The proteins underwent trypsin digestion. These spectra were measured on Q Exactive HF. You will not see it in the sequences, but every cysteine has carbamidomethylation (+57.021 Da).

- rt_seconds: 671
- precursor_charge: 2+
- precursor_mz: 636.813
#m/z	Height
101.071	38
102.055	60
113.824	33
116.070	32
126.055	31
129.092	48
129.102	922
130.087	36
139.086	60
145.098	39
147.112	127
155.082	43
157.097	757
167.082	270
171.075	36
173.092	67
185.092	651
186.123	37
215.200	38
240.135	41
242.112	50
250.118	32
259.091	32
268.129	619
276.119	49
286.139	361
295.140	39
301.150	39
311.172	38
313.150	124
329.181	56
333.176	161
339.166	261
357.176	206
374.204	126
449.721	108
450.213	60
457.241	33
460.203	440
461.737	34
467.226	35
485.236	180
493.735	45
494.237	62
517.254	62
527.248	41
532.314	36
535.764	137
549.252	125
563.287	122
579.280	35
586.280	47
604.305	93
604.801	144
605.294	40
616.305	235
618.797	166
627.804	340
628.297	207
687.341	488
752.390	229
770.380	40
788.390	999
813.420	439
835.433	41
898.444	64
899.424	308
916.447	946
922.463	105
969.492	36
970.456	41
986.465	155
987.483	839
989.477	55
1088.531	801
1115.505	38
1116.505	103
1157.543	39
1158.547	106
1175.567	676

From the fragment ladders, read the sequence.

For the precursor at m/z 636.813 in charge state 2+, the neutral mass is 1271.611 Da.

Reading from the C-terminal end, the y series starts at water plus a proton (19.018):
y2 276.119: +257.101 = a gap consistent with A + W, or C(+57.02) + P, or E + Q
y4 460.203: +184.084 = a gap consistent with P + S
y5 616.305: +156.102 = R
y6 687.341: +71.036 = A
y7 788.390: +101.049 = T
y8 916.447: +128.057 = Q
y9 987.483: +71.036 = A
y10 1088.531: +101.048 = T
y11 1175.567: +87.036 = S
End of the y ladder to MH+: 97.05 = P

With a proton (1.007) as the starting point, the b ladder from the N-terminus reads:
b2 185.092: +184.085 = a gap consistent with P + S
b3 286.139: +101.047 = T
b4 357.176: +71.037 = A
b5 485.236: +128.060 = Q
b6 586.280: +101.044 = T
b8 813.420: +227.140 = a gap consistent with A + R, or L/I + N, or Q + V

That gives PSTAQTAR(184.084 Da)(257.101 Da); these steps do not settle the rest.

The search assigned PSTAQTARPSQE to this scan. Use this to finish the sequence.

184.084 Da is PS, whose residues add up to 184.085.
257.101 Da is QE, whose residues add up to 257.101.
Calculated mass 1271.611 Da; observed 1271.611 Da.

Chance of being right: 0.99
Matched peaks: 101.071 Imm-Q | 102.055 Imm-E | 145.098 internal-TA-CO | 155.082 internal-TA-H2O | 157.097 a2 | 167.082 b2-H2O | 173.092 internal-TA | 185.092 b2 | 259.091 y2-NH3 | 268.129 b3-H2O | 276.119 y2 | 286.139 b3 | 295.140 internal-PSQ-H2O | 301.150 internal-TAQ | 313.150 internal-PSQ | 329.181 a4 | 339.166 b4-H2O | 357.176 b4 | 449.721 y8-H2O++ | 450.213 y8-NH3++ | 457.241 a5 | 460.203 y4 | 467.226 b5-H2O | 485.236 b5 | 535.764 y10-H2O++ | 563.287 b11++ | 579.280 y11-H2O++ | 586.280 b6 | 616.305 y5 | 627.804 precursor-H2O++ | 628.297 precursor-NH3++ | 687.341 y6 | 770.380 y7-H2O | 788.390 y7 | 813.420 b8 | 898.444 y8-H2O | 899.424 y8-NH3 | 916.447 y8 | 970.456 y9-NH3 | 987.483 y9 | 1088.531 y10 | 1157.543 y11-H2O | 1158.547 y11-NH3 | 1175.567 y11